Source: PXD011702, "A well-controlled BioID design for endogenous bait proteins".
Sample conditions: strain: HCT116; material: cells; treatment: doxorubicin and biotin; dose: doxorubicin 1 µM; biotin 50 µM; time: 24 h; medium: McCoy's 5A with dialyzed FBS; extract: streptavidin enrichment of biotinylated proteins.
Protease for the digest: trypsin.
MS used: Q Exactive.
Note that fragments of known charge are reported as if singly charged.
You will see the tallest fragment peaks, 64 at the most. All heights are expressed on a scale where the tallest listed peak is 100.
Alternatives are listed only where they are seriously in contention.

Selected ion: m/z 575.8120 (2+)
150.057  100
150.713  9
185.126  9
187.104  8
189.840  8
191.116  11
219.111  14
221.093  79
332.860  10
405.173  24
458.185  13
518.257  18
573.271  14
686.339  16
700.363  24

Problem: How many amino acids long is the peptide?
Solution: The peptide has 11 residues.

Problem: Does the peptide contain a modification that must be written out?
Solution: No, none to report.

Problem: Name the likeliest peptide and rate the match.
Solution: FAADIISVLAM
Match confidence: 0.99

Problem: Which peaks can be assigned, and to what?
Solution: 150.057 is y1+, 221.093 is y2+, 700.363 is b7-H2O+, 405.173 is b4+, 518.257 is b5+, 219.111 is b2+, 191.116 is a2+, 185.126 is internal LA, 187.104 is internal SV

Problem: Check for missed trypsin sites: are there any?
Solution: Zero.

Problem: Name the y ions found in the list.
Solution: y1 and y2.